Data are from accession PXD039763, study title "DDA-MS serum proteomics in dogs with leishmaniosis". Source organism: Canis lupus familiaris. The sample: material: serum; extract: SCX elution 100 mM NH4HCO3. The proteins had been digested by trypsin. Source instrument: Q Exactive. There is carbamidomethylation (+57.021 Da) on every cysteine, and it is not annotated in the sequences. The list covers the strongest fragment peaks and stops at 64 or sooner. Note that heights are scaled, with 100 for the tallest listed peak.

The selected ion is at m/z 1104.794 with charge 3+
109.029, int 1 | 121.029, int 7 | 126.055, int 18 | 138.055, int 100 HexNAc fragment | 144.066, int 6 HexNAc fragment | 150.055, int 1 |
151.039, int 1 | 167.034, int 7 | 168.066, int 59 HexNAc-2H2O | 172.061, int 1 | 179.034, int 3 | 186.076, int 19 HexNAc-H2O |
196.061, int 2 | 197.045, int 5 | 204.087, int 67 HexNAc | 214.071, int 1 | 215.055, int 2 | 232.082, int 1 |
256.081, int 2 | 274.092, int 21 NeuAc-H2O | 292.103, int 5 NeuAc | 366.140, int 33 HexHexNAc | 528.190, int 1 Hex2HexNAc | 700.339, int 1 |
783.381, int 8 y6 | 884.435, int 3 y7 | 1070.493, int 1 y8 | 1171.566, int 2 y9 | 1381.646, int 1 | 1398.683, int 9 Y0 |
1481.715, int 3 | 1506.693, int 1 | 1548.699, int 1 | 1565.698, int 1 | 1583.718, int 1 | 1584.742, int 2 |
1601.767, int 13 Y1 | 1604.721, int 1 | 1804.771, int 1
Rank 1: N[+1913.6770]LTWTPHIECK
Match confidence: good, 90%
Modifications: an N-glycan of composition HexNAc4Hex5NeuAc1 on N1
Chemical formula: C135H214N22O71S
Calculated monoisotopic mass: 3311.3532 Da
Bonds covered: 4 of 10
Observed mass: 3311.360 Da
Order not fixed by the main ion series: N1-L2, P6-K11